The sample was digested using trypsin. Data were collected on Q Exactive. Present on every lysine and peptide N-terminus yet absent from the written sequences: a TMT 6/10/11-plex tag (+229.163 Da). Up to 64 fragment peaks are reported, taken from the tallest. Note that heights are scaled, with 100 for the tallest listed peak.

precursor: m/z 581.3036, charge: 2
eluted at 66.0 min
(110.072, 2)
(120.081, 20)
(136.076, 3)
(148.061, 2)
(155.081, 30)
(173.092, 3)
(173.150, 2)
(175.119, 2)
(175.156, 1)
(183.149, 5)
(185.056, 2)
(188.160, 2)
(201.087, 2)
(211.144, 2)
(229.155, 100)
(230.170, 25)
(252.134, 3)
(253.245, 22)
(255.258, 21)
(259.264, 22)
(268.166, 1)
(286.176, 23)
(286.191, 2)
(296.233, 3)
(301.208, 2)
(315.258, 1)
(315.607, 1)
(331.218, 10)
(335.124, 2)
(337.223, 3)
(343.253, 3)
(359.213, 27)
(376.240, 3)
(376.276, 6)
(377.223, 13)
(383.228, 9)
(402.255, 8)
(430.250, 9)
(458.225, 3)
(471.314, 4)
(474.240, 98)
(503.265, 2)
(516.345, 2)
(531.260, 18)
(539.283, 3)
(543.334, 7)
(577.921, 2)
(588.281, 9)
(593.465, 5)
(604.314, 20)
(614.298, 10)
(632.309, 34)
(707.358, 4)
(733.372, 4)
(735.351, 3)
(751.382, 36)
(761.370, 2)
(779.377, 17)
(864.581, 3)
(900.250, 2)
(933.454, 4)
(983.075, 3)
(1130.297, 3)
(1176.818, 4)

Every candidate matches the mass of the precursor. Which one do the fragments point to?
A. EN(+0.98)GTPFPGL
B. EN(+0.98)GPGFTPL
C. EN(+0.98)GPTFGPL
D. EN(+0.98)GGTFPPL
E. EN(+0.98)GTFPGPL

Option E. Ion matches (b and y): 5 for A, 5 for B, 6 for C, 6 for D and 9 for E.

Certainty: near certain
Fragment matches: 229.16 y2 +PL; 286.18 y3 +G; 383.23 y4 +P; 359.21 b1 +E; 474.24 b2 +N(+0.98); 531.26 b3 +G; 632.31 b4 +T; 779.38 b5 +F; 933.45 b7 +PG; 211.14 y2-H2O; 268.17 y3-H2O; 614.30 b4-H2O; 761.37 b5-H2O; 331.22 a1; 503.27 a3; 604.31 a4; 751.38 a5; 155.08 int(PG); 252.13 int(PGP); 120.08 immonium F; 230.17 intact tag